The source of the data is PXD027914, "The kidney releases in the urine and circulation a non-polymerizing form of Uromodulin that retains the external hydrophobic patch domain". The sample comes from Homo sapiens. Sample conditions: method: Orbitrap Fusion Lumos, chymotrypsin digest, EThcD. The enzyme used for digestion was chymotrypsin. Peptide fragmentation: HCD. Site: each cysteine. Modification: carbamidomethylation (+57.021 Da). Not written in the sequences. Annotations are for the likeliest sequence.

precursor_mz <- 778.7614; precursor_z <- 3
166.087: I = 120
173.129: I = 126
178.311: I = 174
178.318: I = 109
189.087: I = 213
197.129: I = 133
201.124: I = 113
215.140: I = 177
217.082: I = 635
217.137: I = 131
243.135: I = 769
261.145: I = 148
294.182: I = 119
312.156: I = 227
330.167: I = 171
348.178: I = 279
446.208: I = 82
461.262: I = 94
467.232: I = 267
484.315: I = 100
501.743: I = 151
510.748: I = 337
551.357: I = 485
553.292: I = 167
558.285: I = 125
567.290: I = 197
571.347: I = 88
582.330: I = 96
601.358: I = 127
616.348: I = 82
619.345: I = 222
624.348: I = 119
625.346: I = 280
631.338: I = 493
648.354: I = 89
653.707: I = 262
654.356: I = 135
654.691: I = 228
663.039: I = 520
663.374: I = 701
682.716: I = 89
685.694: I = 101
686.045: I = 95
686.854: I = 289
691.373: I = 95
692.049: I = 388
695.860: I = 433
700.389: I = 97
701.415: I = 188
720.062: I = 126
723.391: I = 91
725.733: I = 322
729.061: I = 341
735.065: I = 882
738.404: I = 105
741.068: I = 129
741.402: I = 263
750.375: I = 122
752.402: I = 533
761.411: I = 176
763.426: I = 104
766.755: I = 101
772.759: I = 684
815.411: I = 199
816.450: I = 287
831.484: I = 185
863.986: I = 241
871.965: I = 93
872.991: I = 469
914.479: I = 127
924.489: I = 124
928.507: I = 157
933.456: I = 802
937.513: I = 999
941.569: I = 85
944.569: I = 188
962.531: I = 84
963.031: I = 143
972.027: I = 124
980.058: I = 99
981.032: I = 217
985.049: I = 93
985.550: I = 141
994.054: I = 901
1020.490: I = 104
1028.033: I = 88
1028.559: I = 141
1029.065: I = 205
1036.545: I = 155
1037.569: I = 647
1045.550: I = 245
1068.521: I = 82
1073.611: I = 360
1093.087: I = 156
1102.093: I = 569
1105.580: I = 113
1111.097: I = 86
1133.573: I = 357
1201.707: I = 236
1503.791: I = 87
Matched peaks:
261.145  y2+
348.178  y3+
461.262  y4+
831.484  y7+
944.569  y8+
1073.611  y9+
1201.707  y10+
601.358  y10++
701.415  y12++
962.531  y17++
312.156  b3+
624.348  b6+
761.411  b7+
933.456  b9+
467.232  b9++
1020.490  b10+
510.748  b10++
1133.573  b11+
567.290  b11++
631.338  b12++
695.860  b13++
1503.791  b14+
752.402  b14++
816.450  b15++
872.991  b16++
937.513  b17++
994.054  b18++
1037.569  b19++
1102.093  b20++
243.135  y2-H2O+
330.167  y3-H2O+
501.743  b10-H2O++
558.285  b11-H2O++
686.854  b13-H2O++
863.986  b16-H2O++
928.507  b17-H2O++
985.049  b18-H2O++
985.550  b18-NH3++
1028.559  b19-H2O++
1029.065  b19-NH3++
1093.087  b20-H2O++
1105.580  a11+
772.759  precursor-H2O+++
173.129  VT-CO internal
189.087  SE-CO internal
201.124  VT internal
217.082  SE internal
484.315  LKEI internal
963.031  y17++ isotope
Proposed peptide: [-17.0265]-QVTVGRHGDSLKEIKIEISEL (99%)
PTMs: cyclisation to pyroglutamate on the N-terminus; Monoisotopic mass: 2333.2591 Da; Error: +1.4 ppm; Bonds covered: 16 of 20; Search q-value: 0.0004; From protein: Keratin, type II cytoskeletal 2 epidermal (KRT2, P35908); Taxon: Homo sapiens; Observed mass: 2333.262 Da